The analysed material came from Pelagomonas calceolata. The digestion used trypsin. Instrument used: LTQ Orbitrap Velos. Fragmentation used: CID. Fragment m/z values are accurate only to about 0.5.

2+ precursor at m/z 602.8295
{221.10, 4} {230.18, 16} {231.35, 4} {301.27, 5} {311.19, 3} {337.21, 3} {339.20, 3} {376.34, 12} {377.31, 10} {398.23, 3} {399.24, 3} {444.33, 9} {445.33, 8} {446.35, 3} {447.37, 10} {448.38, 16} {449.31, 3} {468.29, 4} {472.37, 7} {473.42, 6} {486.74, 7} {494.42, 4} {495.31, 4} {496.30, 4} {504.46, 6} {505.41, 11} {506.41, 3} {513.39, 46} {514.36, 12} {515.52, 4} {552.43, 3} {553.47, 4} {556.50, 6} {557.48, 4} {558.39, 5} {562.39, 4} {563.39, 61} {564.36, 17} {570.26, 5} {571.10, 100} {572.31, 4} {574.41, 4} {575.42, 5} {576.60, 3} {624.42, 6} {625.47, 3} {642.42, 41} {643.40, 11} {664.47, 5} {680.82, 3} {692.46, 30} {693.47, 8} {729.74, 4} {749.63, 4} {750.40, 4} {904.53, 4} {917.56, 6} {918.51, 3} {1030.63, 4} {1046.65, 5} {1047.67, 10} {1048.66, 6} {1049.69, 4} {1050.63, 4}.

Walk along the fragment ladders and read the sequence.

The 2+ precursor at m/z 602.8295 corresponds to a neutral mass of 1203.644 Da.

Series: y; read from: C-terminus; start: water plus a proton (19.018):
y(n) 513.39: +494.37 = a gap consistent with H + K(+229.16)
y(n) 642.42: +129.03 = E
y(n) 904.53: +262.11 = a gap consistent with D + F, or D + M(+15.99), or M + M, or V + Y
Interval from the last y ion to the full peptide (MH+): 300.12 = A with the terminal +229.16

For the b series, read from the N-terminus and start from a proton (1.007):
b1 301.27: +300.26 = A with the terminal +229.16
b2 448.38: +147.11 = F
b3 563.39: +115.01 = D
b4 692.46: +129.07 = E
b6 917.56: +225.10 = a gap consistent with P + Q
b7 1030.63: +113.07 = L/I
The last b ion falls 156.01 short of MH+ minus water, which corresponds to R

Putting the steps together: [TMT6plex]-AFDE[225.10]LR. This is not a full sequence. Each L may be isoleucine.

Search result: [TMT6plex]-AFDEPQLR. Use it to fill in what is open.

225.10 = PQ (calculated 225.111)
The whole peptide comes to 1203.645 Da, against 1203.644 measured.

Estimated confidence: very strong
Explained peaks: 513.39: y4, 642.42: y5 +E, 904.53: y7 +FD, 301.27: b1 +[TMT6plex]-A, 448.38: b2 +F, 563.39: b3 +D, 692.46: b4 +E, 917.56: b6 +PQ, 1030.63: b7 +L, 624.42: y5-H2O, 664.47: a4, 449.31: b2 isotope, 514.36: y4 isotope, 564.36: b3 isotope, 643.40: y5 isotope, 693.47: b4 isotope, 918.51: b6 isotope